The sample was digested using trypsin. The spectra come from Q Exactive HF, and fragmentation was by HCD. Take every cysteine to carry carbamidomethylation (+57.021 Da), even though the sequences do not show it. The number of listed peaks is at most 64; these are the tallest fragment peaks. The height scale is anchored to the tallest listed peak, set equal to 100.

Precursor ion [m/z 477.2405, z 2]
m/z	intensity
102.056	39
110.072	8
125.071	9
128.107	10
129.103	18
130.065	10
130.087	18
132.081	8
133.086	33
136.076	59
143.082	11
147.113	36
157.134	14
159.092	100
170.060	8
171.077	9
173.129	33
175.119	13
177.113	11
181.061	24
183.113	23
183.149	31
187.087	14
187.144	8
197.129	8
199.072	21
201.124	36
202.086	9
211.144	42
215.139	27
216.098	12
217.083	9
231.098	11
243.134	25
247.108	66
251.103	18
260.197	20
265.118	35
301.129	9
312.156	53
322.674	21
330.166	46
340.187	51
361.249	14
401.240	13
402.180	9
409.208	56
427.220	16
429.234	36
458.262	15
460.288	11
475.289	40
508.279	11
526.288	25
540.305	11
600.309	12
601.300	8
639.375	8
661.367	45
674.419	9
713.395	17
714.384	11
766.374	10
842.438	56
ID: EYWNTIK, probability 0.99
Theoretical neutral mass: 952.4654 Da
Backbone bonds with an ion: 5 of 6
Neutral mass: 952.466 Da
Peaks accounted for:
102.056	39	a1
110.072	8	unassigned
125.071	9	unassigned
128.107	10	unassigned
129.103	18	y1-H2O
130.065	10	unassigned
130.087	18	y1-NH3
132.081	8	unassigned
133.086	33	unassigned
136.076	59	imm. Y
143.082	11	unassigned
147.113	36	y1
157.134	14	unassigned
159.092	100	imm. W
170.060	8	unassigned
171.077	9	unassigned
173.129	33	unassigned
175.119	13	unassigned
177.113	11	unassigned
181.061	24	unassigned
183.113	23	unassigned
183.149	31	unassigned
187.087	14	unassigned
187.144	8	unassigned
197.129	8	unassigned
199.072	21	unassigned
201.124	36	unassigned
202.086	9	unassigned
211.144	42	unassigned
215.139	27	unassigned
216.098	12	unassigned
217.083	9	unassigned
231.098	11	unassigned
243.134	25	unassigned
247.108	66	unassigned
251.103	18	unassigned
260.197	20	y2
265.118	35	a2
301.129	9	unassigned
312.156	53	unassigned
322.674	21	y5-NH3++
330.166	46	unassigned
340.187	51	unassigned
361.249	14	y3
401.240	13	unassigned
402.180	9	int WNT
409.208	56	unassigned
427.220	16	unassigned
429.234	36	unassigned
458.262	15	y4-NH3
460.288	11	unassigned
475.289	40	y4
508.279	11	unassigned
526.288	25	unassigned
540.305	11	unassigned
600.309	12	unassigned
601.300	8	unassigned
639.375	8	unassigned
661.367	45	y5
674.419	9	unassigned
713.395	17	unassigned
714.384	11	unassigned
766.374	10	unassigned
842.438	56	unassigned